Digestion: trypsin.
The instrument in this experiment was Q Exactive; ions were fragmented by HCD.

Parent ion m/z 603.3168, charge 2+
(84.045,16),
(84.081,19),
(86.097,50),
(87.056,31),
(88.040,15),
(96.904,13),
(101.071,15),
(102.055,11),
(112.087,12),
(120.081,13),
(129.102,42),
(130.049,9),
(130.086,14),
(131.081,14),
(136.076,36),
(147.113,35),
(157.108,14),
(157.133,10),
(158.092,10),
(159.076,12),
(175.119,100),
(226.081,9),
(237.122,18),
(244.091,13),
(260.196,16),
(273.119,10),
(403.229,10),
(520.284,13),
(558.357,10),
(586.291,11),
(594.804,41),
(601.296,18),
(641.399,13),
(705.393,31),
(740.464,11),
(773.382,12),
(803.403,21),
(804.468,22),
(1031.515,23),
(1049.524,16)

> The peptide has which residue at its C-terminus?
R, that is, arginine.

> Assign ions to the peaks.
84.05 -> imm(E-H2O), 86.10 -> imm(L/I), 88.04 -> imm(D), 102.06 -> imm(E), 112.09 -> imm(R-NH3), 136.08 -> imm(Y), 157.11 -> y1-H2O, 158.09 -> y1-NH3, 175.12 -> y1, 273.12 -> y2-NH3, 403.23 -> y3, 520.28 -> b4, 594.80 -> p-NH3 2+, 773.38 -> y7, 803.40 -> b7, 1031.52 -> b9, 1049.52 -> y9

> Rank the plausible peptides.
{"RYLSPGELDR": "99%"}

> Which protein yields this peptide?
Allophycocyanin alpha subunit apoprotein (Osc7112_3247, K9VK86, Phormidium nigroviride), residues 16 to 25 (not unique: other genes encoding it, 1).

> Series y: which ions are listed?
y1, y3, y7 and y9.